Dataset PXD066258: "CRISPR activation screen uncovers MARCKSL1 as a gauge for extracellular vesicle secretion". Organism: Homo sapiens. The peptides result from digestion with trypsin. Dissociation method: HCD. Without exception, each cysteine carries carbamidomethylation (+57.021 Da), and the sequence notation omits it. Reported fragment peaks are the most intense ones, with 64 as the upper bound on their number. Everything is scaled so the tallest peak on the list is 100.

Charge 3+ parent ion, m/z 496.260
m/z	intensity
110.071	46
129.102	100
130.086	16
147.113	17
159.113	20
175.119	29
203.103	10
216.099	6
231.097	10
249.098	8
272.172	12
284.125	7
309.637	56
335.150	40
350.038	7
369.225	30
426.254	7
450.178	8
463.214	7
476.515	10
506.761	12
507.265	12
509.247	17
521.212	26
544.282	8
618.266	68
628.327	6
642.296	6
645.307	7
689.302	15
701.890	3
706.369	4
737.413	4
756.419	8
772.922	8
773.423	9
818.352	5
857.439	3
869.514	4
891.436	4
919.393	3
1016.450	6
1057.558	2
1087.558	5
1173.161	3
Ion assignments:
175.119  y1 +R
335.150  y2 +C
450.178  y3 +D
521.212  y4 +A
618.266  y5 +P
309.637  y5^2+
689.302  y6 +A
818.352  y7 +E
919.393  y8 +T
1016.450  y9 +P
869.514  b8
426.254  b8-18^2+
284.125  internal-PAD
What it could be: {"LKKTPTEAPADCR": "98%"}
Molecular formula: C62H107N19O21S
Calculated mass: 1485.7610 Da
Share of listed intensity explained: 39%
Backbone bonds with an ion: 9 of 12
Taxon: Homo sapiens
Neutral mass: 1485.758 Da
Order not fixed by the main ion series: L1-T4